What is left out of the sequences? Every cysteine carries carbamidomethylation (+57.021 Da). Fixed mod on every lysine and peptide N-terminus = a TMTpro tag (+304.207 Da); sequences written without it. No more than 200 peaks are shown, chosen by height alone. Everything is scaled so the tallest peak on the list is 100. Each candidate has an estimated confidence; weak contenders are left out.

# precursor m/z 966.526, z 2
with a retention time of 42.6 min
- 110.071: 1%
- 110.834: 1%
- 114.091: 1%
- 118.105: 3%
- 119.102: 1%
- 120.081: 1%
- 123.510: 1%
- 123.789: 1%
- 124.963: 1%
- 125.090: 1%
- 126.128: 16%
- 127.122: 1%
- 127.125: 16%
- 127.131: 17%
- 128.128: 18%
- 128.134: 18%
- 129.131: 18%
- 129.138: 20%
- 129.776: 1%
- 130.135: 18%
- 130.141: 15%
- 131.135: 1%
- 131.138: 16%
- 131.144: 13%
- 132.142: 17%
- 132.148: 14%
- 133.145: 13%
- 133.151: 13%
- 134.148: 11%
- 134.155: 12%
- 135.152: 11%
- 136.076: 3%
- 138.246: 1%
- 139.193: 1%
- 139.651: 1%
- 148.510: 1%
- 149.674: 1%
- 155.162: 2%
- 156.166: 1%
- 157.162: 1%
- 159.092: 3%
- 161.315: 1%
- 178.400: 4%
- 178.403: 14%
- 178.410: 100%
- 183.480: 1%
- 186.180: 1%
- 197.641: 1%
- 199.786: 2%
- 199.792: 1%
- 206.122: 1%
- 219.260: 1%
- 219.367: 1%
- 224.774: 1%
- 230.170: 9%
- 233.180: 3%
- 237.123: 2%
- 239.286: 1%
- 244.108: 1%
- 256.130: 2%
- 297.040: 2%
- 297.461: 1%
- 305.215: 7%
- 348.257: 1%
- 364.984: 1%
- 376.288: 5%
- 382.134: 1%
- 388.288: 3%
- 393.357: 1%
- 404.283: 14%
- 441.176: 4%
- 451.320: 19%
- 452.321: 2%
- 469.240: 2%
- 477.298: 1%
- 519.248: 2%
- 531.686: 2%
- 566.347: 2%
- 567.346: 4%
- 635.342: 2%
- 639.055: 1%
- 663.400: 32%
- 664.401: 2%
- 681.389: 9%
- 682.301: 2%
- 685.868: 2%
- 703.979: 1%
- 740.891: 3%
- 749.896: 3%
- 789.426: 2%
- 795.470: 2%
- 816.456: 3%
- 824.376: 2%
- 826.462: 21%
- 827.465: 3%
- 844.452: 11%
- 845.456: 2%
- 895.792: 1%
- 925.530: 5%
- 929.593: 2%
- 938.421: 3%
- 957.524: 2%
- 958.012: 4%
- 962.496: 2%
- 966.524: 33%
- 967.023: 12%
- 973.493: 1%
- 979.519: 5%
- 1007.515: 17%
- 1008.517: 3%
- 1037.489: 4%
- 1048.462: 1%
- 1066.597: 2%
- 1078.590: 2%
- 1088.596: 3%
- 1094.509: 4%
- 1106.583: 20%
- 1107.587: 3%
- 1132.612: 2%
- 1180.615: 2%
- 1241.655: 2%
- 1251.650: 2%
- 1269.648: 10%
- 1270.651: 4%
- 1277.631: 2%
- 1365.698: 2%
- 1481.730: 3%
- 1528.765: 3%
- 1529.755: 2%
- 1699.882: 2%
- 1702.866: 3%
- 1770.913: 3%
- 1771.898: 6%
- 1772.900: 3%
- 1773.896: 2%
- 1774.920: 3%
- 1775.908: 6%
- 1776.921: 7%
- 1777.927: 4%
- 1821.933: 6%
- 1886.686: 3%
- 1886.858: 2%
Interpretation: VYNYYVYPDK - 99%
PTMs: only the fixed ones
Monoisotopic mass: 1931.0326 Da
Backbone bonds with an ion: 9 of 9
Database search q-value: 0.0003
Protein: Histone acetyltransferase type B catalytic subunit (HAT1, O14929)
Species: Homo sapiens
Cleavage: one end was not made by the enzyme
Assignments: {"126.128": "reporter ion", "127.122": "reporter ion", "127.125": "reporter ion", "127.131": "reporter ion", "128.128": "reporter ion", "128.134": "reporter ion", "129.131": "reporter ion", "129.138": "reporter ion", "130.135": "reporter ion", "130.141": "reporter ion", "131.135": "reporter ion", "131.138": "reporter ion", "131.144": "reporter ion", "132.142": "reporter ion", "132.148": "reporter ion", "133.145": "reporter ion", "133.151": "reporter ion", "134.148": "reporter ion", "134.155": "reporter ion", "135.152": "reporter ion", "136.076": "immonium Y", "305.215": "cleaved tag", "376.288": "a1", "404.283": "b1", "441.176": "YNY internal", "451.320": "y1", "452.321": "y1 iso1", "566.347": "y2", "567.346": "b2", "663.400": "y3", "664.401": "y3 iso1", "681.389": "b3", "816.456": "a4", "826.462": "y4", "827.465": "y4 iso1", "844.452": "b4", "845.456": "b4 iso1", "925.530": "y5", "957.524": "precursor-H2O 2+", "958.012": "precursor-NH3 2+", "966.524": "precursor 2+", "967.023": "precursor 2+ iso1", "979.519": "a5", "1007.515": "b5", "1008.517": "b5 iso1", "1078.590": "a6", "1088.596": "y6", "1106.583": "b6", "1107.587": "b6 iso1", "1241.655": "a7", "1251.650": "y7", "1269.648": "b7", "1270.651": "b7 iso1", "1365.698": "y8", "1481.730": "b9", "1528.765": "y9"}

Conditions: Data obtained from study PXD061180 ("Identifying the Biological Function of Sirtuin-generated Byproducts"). Species sampled: Homo sapiens. Experimental condition: strain: HCT116; material: cell lysate; extract: soluble fraction after 48-58 °C heat gradient; multiplexed treatments: water control, O-acetyl-ADP-ribose, ADP-ribose, nicotinamide, NAD, AMP (1 mM each). The digesting enzyme was trypsin. Data were collected with HCD fragmentation on Orbitrap Fusion Lumos.